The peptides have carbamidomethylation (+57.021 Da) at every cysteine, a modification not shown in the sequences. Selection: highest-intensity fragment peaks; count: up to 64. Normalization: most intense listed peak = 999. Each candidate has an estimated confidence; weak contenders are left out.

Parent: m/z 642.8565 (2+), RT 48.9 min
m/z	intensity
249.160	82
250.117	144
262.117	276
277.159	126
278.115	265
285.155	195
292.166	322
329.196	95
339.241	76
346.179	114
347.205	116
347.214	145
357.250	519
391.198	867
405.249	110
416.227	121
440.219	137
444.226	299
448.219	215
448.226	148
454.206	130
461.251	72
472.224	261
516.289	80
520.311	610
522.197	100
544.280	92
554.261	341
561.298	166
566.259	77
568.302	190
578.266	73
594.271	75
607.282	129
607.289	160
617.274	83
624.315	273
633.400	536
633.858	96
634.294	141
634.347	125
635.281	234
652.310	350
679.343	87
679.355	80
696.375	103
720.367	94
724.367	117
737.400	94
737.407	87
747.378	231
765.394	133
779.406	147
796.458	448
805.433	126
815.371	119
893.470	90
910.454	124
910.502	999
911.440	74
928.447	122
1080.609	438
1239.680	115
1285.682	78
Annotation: 250.12 NY-CO internal, 262.12 b3, 278.12 NY internal, 285.16 GIN internal, 292.17 YK internal, 339.24 y3-H2O, 357.25 y3, 391.20 INY internal, 405.25 IYK internal, 440.22 YIY internal, 448.22 GINY internal, 472.22 b5-NH3, 520.31 y4, 554.26 NYIY internal, 568.30 b10-H2O²⁺, 624.32 a6, 633.40 y5, 633.86 precursor-H2O²⁺, 634.29 b6-H2O, 634.35 precursor-NH3²⁺, 635.28 b6-NH3, 652.31 b6, 737.40 a7, 747.38 b7-H2O, 765.39 b7, 796.46 y6, 893.47 y7-NH3, 910.45 b8-H2O, 910.50 y7, 911.44 b8-NH3, 928.45 b8, 1080.61 y9
Shortlist:
#1 GFGINYIYKPL: confident
Modifications: none
Precursor error: +5.5 ppm
Intensity explained: 71%
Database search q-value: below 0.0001
Measured neutral mass: 1283.698 Da
Order not shown by the fragments: G1-F2, K9-L11

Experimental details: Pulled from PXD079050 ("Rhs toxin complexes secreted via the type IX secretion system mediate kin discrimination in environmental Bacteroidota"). Sampled organism(s): Chryseobacterium nematophagum. Experimental condition: material: culture supernatant (secreted proteins); time: overnight culture; extract: TCA precipitation. Enzyme used for proteolysis: trypsin. Mass spectrometer used: timsTOF HT.